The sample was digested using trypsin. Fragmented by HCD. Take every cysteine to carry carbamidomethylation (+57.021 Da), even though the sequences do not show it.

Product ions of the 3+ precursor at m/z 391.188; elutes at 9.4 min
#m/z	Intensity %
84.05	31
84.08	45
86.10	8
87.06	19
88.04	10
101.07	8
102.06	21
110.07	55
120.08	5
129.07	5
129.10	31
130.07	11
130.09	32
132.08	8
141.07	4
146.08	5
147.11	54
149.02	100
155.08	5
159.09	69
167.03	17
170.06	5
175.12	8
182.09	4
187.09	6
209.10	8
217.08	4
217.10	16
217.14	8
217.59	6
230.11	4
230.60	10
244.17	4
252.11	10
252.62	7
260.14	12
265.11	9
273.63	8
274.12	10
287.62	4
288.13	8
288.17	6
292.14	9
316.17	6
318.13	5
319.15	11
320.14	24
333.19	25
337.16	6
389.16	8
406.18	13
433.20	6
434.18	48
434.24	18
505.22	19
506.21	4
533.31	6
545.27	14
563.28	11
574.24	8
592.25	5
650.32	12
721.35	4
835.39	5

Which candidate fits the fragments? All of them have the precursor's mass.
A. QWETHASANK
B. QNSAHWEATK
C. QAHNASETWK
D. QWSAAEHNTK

Selected: C, QAHNASETWK.

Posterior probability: 99%
Identified fragments: {"y1": 147.11, "y2": 333.19, "y3": 434.24, "y4": 563.28, "y5": 650.32, "y6": 721.35, "y7": 835.39, "b3": 337.16, "y1-H2O": 129.10, "y1-NH3": 130.09, "y2-NH3": 316.17, "y4-H2O": 545.27, "b2-H2O": 182.09, "b3-H2O": 319.15, "b3-NH3": 320.14, "b4-H2O": 433.20, "b4-NH3": 434.18, "b4-H2O 2+": 217.10, "b4-NH3 2+": 217.59, "b5-NH3": 505.22, "b5-H2O 2+": 252.62, "b6-NH3": 592.25, "a1": 101.07, "int. AH": 209.10, "int. SE": 217.08, "int. HN": 252.11, "int. TW-CO": 260.14, "int. TW": 288.13, "int. SET": 318.13, "imm(E-H2O)": 84.05, "imm(K-NH3)": 84.08, "imm(N)": 87.06, "imm(E)": 102.06, "imm(H)": 110.07, "imm(W)": 159.09}